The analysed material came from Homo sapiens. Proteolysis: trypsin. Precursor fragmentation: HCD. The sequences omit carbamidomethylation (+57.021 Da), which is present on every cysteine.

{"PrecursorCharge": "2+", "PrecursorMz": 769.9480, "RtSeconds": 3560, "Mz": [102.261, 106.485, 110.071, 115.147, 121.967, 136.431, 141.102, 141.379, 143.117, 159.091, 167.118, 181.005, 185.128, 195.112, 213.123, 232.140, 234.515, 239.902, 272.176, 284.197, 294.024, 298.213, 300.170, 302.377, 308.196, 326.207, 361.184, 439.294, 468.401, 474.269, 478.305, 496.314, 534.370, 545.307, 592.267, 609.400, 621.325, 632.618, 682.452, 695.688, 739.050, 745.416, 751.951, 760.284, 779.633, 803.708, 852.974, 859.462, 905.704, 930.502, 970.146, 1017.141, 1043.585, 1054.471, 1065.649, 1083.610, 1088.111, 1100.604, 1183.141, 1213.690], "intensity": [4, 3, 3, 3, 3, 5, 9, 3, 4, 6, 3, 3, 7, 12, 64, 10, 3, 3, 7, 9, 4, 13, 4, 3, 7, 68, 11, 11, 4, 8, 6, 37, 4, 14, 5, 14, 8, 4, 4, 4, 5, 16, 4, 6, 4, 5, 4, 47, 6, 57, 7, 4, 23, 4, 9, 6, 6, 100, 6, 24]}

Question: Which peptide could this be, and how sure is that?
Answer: [+42.0106]-LGLLGLANSLAIEGR 0.99

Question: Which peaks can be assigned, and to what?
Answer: {"a2+": 185.128, "b2-H2O+": 195.112, "b2+": 213.123, "y2+": 232.140, "int. GLL": 284.197, "a3+": 298.213, "b3-H2O+": 308.196, "b3+": 326.207, "y3+": 361.184, "b4+": 439.294, "y4+": 474.269, "b5-H2O+": 478.305, "b5+": 496.314, "y5+": 545.307, "b6+": 609.400, "y7+": 745.416, "y8+": 859.462, "y9+": 930.502, "y10+": 1043.585, "y11+": 1100.604, "y12+": 1213.690}

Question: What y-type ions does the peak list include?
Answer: y2, y3, y4, y5, y7, y8, y9, y10, y11 and y12.